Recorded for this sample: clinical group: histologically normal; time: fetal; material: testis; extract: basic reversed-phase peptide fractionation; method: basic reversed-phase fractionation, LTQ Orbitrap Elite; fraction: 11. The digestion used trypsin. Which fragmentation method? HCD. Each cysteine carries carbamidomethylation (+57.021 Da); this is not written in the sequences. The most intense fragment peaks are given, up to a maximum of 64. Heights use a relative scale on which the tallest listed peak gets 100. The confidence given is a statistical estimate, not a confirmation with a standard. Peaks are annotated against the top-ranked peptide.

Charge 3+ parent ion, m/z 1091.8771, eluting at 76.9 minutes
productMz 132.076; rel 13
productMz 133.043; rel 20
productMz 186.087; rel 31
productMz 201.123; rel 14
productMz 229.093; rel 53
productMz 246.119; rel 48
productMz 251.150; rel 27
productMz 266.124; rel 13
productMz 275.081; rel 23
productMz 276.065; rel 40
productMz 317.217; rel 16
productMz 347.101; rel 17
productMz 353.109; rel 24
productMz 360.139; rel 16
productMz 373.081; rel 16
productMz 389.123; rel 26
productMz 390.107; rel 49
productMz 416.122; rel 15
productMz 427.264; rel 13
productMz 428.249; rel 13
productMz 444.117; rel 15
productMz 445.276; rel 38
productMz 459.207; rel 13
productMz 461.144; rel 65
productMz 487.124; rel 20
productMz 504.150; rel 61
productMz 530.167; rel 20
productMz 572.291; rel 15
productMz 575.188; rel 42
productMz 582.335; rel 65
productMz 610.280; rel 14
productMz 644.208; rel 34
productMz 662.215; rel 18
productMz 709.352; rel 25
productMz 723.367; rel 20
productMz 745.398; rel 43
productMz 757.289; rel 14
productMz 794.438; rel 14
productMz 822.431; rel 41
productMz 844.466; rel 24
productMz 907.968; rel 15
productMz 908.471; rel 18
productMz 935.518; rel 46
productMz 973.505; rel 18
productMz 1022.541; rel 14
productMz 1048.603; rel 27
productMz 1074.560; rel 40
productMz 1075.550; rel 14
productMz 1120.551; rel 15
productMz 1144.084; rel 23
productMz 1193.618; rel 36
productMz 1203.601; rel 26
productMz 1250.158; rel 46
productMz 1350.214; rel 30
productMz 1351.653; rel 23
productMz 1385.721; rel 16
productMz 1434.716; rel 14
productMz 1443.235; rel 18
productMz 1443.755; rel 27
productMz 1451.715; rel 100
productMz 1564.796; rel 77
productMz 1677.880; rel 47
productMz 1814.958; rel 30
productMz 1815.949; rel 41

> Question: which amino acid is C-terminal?
Lysine (K).

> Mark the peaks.
  317.217 y3
  445.276 y4
  582.335 y5
  745.398 y6
  844.466 y7
  973.505 y8
  1074.560 y9
  1203.601 y10
  1451.715 y12
  1564.796 y13
  1677.880 y14
  1814.958 y15
  907.968 y15²⁺
  1144.084 y19²⁺
  1193.618 y20²⁺
  1250.158 y21²⁺
  1350.214 y23²⁺
  1385.721 y24²⁺
  1443.235 y25²⁺
  229.093 b2
  389.123 b3
  504.150 b4
  575.188 b5
  662.215 b6
  427.264 y4-H2O
  428.249 y4-NH3
  487.124 b4-NH3
  644.208 b6-H2O
  757.289 b7-H2O
  186.087 QG internal
  201.123 SL internal
  251.150 LH internal
  266.124 HQ internal
  275.081 NC internal
  276.065 CD internal
  347.101 CDA internal
  360.139 TEE internal
  390.107 NCD internal
  459.207 VTEE internal
  461.144 NCDA internal
  133.043 Imm-C(cam)
  908.471 y15²⁺ M+1
  1815.949 y15 M+1

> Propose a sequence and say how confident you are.
#1 (carb)-ANCDASLIVTEELHLITFETEVYHQGLK (confidence 0.99)

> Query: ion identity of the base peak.
For m/z 1451.715, the assignment is y12: the last 12 residues (TFETEVYHQGLK), charge 1+.

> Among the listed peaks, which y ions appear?
y3, y4, y5, y6, y7, y8, y9, y10, y12, y13, y14, y15, y19, y20, y21, y23, y24 and y25.

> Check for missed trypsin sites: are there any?
No site was missed.

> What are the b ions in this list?
b2, b3, b4, b5 and b6.